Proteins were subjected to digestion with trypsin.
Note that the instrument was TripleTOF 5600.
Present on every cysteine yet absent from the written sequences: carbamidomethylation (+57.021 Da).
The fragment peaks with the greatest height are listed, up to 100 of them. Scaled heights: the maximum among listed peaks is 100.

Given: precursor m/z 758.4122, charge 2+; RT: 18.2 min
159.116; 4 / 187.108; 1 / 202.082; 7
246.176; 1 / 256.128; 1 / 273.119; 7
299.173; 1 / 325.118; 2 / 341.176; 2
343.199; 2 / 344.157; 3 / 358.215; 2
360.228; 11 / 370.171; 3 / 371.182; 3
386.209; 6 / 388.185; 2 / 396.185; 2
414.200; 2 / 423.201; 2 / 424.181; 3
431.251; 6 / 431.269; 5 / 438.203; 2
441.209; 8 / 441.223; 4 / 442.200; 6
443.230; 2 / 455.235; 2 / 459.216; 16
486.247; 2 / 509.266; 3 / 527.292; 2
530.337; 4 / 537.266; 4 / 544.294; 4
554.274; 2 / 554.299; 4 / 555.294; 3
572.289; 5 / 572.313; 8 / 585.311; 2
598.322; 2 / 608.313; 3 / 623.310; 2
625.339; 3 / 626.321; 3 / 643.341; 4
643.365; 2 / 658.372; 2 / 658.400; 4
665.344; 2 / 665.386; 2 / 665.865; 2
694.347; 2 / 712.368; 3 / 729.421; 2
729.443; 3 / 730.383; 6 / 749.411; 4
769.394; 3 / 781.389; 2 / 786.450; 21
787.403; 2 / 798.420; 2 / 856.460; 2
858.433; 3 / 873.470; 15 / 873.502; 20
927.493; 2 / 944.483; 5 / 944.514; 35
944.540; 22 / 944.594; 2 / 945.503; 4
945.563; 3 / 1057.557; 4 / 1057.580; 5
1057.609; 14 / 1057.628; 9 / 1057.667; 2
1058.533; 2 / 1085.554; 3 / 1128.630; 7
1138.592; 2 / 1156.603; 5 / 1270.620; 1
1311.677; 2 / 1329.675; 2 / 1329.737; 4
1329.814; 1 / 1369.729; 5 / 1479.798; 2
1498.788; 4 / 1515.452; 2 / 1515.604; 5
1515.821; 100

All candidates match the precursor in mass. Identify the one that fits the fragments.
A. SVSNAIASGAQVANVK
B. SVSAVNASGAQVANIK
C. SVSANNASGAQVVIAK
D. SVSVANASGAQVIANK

A, that is, SVSNAIASGAQVANVK. Matched b and y fragment ions: 23 for A, 3 for B, 5 for C and 4 for D.

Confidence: 99%
Explained peaks: {"159.116": "a2+", "187.108": "b2+", "202.082": "internal SN", "256.128": "b3-H2O+", "273.119": "internal SNA", "299.173": "internal NAI", "343.199": "y3-NH3+", "344.157": "internal SGAQ", "360.228": "y3+", "370.171": "b4-H2O+", "388.185": "b4+", "431.269": "y4+", "441.209": "b5-H2O+", "442.200": "b5-NH3+", "459.216": "b5+", "530.337": "y5+", "554.299": "b6-H2O+", "572.313": "b6+", "625.339": "b7-H2O+", "626.321": "b7-NH3+", "643.341": "b7+", "658.400": "y6+", "712.368": "b8-H2O+", "729.421": "y7+", "730.383": "b8+", "749.411": "parent-H2O++", "769.394": "b9-H2O+", "786.450": "y8+", "787.403": "b9+", "856.460": "y9-NH3+", "858.433": "b10+", "873.470": "y9+", "927.493": "y10-NH3+", "944.514": "y10+", "1057.609": "y11+", "1085.554": "b12+", "1128.630": "y12+", "1138.592": "b13-H2O+", "1156.603": "b13+", "1270.620": "b14+", "1311.677": "y14-H2O+", "1329.737": "y14+", "1369.729": "b15+", "1515.821": "parent+"}